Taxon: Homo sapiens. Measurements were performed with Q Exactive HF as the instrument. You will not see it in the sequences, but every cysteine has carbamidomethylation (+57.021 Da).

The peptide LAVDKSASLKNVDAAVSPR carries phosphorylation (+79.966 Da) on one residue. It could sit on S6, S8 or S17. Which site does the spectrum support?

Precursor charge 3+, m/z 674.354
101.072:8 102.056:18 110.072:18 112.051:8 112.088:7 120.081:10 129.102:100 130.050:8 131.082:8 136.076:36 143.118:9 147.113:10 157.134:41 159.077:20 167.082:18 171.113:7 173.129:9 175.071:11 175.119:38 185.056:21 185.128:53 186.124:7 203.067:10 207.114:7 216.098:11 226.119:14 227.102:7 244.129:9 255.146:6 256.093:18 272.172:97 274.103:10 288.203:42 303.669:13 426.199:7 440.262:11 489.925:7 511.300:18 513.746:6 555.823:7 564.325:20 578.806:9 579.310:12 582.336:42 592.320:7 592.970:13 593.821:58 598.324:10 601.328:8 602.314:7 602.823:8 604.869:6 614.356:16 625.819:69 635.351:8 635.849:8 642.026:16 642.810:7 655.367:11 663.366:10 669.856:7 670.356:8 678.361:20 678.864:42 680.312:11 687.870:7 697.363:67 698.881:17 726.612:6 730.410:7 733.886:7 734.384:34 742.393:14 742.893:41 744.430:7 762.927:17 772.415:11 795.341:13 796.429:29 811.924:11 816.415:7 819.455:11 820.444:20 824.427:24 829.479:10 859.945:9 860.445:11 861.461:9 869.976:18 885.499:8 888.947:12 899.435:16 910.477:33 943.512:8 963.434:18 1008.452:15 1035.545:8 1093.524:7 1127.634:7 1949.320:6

When tested against b11 2+ at 564.325, y7 at 795.341 and y9 at 1008.452, the placement at S17 holds and the placement at S8 does not. The assignment to S17 agrees with b11 2+ at 564.325, b6 at 614.356 and y9 at 1008.452, while the assignment to S6 does not. The modified residue is S17: LAVDKSASLKNVDAAVS[Phospho]PR.

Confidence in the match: near certain
Explained peaks: 175.12: y1 +R, 272.17: y2 +P, 680.31: y6, 795.34: y7 +D, 1008.45: y9 +NV, 811.92: y15 2+, 185.13: b2 +LA, 614.36: b6, 772.42: b8 +AS, 885.50: b9 +L, 1127.63: b11 +KN, 564.33: b11 2+, 255.15: y2-NH3, 440.26: y4-H3PO4, 511.30: y5-H3PO4, 582.34: y6-H3PO4, 697.36: y7-H3PO4, 796.43: y8-H3PO4, 910.48: y9-H3PO4, 655.37: y13-H3PO4 2+, 698.88: y14-H3PO4 2+, 762.93: y15-H3PO4 2+, 820.44: y16-H3PO4 2+, 869.98: y17-H3PO4 2+, 157.13: a2, 744.43: a8, 112.09: immonium R-NH3